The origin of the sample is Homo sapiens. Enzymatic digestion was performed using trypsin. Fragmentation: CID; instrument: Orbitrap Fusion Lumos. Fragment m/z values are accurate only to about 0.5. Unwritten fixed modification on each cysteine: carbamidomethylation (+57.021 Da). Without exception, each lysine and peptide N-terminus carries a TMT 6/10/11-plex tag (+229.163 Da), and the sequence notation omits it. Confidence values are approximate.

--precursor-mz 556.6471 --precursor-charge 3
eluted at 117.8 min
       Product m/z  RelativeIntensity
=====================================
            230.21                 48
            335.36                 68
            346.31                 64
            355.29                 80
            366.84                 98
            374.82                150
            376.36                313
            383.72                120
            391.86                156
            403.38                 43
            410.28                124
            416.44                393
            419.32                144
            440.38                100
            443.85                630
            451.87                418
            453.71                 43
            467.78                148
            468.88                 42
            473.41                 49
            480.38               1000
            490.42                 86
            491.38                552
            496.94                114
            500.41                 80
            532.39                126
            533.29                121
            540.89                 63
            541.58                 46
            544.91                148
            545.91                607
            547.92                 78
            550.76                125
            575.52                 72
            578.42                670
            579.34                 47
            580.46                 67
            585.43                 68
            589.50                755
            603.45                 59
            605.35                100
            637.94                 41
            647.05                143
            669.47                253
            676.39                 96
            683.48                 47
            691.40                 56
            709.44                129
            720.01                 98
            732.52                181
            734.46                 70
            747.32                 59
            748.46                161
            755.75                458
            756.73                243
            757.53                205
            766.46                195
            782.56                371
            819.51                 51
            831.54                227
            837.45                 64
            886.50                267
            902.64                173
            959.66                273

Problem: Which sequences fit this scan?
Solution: QNLFVAGMSDK [99%]

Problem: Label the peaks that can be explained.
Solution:
355.29  y4++
374.82  y5-H2O++
376.36  y1
383.72  y5++
410.28  y6-H2O++
416.44  b5++
419.32  y6++
451.87  b6++
473.41  y2-H2O
480.38  b7++
491.38  y2
545.91  b8++
550.76  precursor-H2O+++
578.42  y3
579.34  y3 13C
580.46  b9-H2O++
585.43  b3
589.50  b9++
637.94  b10-H2O++
647.05  b10++ or y10-H2O++
691.40  y4-H2O
709.44  y4
732.52  b4
748.46  y5-H2O
766.46  y5
819.51  y6-H2O
831.54  b5
837.45  y6
902.64  b6
959.66  b7

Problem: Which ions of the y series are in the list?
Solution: y1, y2, y3, y4, y5 and y6.

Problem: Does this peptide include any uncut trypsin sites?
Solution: None.